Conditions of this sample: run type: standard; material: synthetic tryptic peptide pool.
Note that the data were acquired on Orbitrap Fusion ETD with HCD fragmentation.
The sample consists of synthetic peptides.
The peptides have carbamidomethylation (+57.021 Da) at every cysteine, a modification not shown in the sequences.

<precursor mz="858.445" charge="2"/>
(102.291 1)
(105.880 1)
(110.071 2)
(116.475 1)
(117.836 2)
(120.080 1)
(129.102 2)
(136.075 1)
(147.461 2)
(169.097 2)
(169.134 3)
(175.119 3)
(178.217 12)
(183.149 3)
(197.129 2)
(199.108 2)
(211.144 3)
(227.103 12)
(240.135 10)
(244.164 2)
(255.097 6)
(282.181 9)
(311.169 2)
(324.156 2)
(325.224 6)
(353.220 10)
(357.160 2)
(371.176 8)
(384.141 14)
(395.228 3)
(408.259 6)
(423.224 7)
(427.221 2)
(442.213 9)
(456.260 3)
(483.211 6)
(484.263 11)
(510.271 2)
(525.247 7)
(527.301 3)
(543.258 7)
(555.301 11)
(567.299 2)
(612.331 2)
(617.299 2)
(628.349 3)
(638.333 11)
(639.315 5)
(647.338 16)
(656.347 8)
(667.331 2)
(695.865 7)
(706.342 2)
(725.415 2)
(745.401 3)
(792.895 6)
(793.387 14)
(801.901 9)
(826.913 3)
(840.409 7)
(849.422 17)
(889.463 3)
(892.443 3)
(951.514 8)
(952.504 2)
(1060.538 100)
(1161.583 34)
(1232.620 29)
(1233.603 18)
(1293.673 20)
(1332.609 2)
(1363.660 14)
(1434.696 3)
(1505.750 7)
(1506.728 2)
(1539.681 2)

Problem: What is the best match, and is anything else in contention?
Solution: LPAAMATPAVSGSNSVSR [0.99]

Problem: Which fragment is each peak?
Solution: 175.119 -> y1, 706.342 -> y7, 793.387 -> y8, 892.443 -> y9, 1060.538 -> y11, 1161.583 -> y12, 1232.620 -> y13, 1363.660 -> y14, 1434.696 -> y15, 1505.750 -> y16, 801.901 -> y17++, 211.144 -> b2, 282.181 -> b3, 353.220 -> b4, 484.263 -> b5, 555.301 -> b6, 656.347 -> b7, 792.895 -> y17-H2O++, 638.333 -> b7-H2O, 183.149 -> a2, 325.224 -> a4, 456.260 -> a5, 527.301 -> a6, 628.349 -> a7, 849.422 -> prec-H2O++, 169.097 -> internal PA, 199.108 -> internal TP, 240.135 -> internal PAA, 371.176 -> internal PAAM, 442.213 -> internal PAAMA, 543.258 -> internal PAAMAT, 1233.603 -> y13 isotope

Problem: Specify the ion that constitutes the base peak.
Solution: The m/z 1060.538 peak is y11, meaning the last 11 residues (PAVSGSNSVSR), charge 1+.

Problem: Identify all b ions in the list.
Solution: b2, b3, b4, b5, b6 and b7.